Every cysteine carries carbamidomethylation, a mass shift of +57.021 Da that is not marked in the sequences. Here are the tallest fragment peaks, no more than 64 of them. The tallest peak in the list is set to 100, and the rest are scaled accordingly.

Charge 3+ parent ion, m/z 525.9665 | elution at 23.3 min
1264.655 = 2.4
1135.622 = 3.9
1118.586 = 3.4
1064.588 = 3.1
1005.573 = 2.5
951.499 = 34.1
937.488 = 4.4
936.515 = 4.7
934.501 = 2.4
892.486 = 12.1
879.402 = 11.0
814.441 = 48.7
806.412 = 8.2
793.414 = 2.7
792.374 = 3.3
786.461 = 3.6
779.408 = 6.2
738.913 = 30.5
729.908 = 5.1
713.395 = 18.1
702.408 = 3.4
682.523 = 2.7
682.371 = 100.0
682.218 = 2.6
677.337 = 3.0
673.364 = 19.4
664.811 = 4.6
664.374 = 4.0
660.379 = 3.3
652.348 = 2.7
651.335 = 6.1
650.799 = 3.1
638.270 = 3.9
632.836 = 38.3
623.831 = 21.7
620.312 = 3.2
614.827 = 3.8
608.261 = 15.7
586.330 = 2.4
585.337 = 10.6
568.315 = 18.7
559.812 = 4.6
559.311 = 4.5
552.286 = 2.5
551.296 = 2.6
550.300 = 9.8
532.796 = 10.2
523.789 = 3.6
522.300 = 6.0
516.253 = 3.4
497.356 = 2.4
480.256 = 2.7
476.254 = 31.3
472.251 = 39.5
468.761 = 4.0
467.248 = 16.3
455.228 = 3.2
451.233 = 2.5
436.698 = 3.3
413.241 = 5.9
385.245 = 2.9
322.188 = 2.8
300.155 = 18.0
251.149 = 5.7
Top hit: VLVEALHTQIPEAR - near certain, 99%
Formula: C70H118N20O21; Precursor mass error: -0.2 ppm; Share of listed intensity explained: 76%; Bond coverage: 10 of 13; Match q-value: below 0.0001; Source protein: Peptidase, M20 (Glutamate carboxypeptidase) family (MXAN_0543, Q1DEW1); Protein's organism: Myxococcus xanthus; Observed mass: 1574.878 Da; Order taken from the database: P11-R14
Annotation:
- 472.25: y4
- 585.34: y5
- 713.40: y6
- 814.44: y7
- 951.50: y8
- 476.25: y8(2+)
- 1064.59: y9
- 532.80: y9(2+)
- 1135.62: y10
- 568.32: y10(2+)
- 1264.66: y11
- 632.84: y11(2+)
- 682.37: y12(2+)
- 738.91: y13(2+)
- 455.23: y4-NH3
- 467.25: y8-H2O(2+)
- 523.79: y9-H2O(2+)
- 1118.59: y10-NH3
- 559.31: y10-H2O(2+)
- 623.83: y11-H2O(2+)
- 673.36: y12-H2O(2+)
- 729.91: y13-H2O(2+)
- 251.15: int LH
- 300.16: int VEA
- 322.19: int ALH
- 413.24: int LVEA
- 451.23: int EALH
- 480.26: int LHTQ
- 559.81: y10-H2O(2+) 13C

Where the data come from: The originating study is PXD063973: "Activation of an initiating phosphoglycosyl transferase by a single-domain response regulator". Sample organism: Myxococcus xanthus DK 1622. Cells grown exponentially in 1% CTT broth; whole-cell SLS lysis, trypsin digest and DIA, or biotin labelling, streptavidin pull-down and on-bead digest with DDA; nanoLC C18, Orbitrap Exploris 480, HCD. Sample conditions: strain: DK1622 background; material: cells. The proteins underwent trypsin digestion. Recorded with HCD fragmentation (instrument: Orbitrap Exploris 480).